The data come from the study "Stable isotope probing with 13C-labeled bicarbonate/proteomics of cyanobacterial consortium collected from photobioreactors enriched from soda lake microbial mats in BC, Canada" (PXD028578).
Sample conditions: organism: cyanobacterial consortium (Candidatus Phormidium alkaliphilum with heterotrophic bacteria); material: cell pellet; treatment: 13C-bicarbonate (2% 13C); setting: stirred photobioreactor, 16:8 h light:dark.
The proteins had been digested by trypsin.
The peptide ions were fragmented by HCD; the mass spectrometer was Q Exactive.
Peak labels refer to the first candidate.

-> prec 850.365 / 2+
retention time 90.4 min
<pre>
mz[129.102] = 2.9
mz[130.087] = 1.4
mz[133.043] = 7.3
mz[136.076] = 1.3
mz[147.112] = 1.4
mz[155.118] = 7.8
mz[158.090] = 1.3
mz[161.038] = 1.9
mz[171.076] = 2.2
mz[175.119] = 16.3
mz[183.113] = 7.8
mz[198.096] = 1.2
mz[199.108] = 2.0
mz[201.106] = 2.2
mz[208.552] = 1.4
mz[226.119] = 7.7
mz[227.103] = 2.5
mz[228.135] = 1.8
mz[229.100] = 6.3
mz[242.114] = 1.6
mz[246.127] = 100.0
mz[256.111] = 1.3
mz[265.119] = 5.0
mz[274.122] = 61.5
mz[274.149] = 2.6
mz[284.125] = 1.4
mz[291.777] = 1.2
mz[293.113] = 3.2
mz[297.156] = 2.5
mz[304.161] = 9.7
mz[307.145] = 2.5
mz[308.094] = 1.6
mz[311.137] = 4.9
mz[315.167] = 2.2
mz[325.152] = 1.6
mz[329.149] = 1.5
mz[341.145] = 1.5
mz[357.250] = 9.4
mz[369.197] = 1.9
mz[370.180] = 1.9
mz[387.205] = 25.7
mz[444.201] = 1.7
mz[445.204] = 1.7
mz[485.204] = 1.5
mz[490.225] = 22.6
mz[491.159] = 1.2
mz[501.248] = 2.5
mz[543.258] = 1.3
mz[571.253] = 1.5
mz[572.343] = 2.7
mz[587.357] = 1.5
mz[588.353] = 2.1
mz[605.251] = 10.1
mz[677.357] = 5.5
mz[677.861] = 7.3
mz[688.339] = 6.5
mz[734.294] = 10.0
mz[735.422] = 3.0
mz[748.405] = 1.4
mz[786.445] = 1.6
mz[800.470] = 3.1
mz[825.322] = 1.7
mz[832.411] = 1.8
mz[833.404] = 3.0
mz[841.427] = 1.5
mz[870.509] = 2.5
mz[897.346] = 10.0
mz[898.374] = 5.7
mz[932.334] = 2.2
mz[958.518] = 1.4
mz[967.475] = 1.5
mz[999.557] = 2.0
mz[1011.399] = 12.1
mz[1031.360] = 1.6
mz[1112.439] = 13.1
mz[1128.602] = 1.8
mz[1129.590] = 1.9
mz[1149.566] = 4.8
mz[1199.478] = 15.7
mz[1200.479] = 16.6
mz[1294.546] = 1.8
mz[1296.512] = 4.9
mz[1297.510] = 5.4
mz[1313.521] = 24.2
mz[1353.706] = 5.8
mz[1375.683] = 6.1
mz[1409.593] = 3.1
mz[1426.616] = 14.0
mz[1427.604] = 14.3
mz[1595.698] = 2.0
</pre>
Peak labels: a2 246.127 | b2 274.122 | b3 387.205 | y11 1313.521 | y4 490.225 | y10 13C 1200.479 | y1 175.119 | y10 1199.478 | y12 1426.616 | y9 1112.439 | y8 1011.399 | y5 605.251 | y6 734.294 | y2 304.161 | a1 133.043 | internal YE-CO 265.119 | internal YE 293.113 | b4 501.248 | internal LNS-H2O 297.156 | internal LNS 315.167 | b3-H2O 369.197 | internal LN 228.135 | b5-NH3 571.253 | b2-H2O 256.111 | imm Y 136.076 | y1-NH3 158.090
ID: C[+57.0215]LLNSTNYEDGEER
Estimated confidence: 0.65
Alternative assignments: C[+57.0215]ILNSTNYEDGEER [0.30]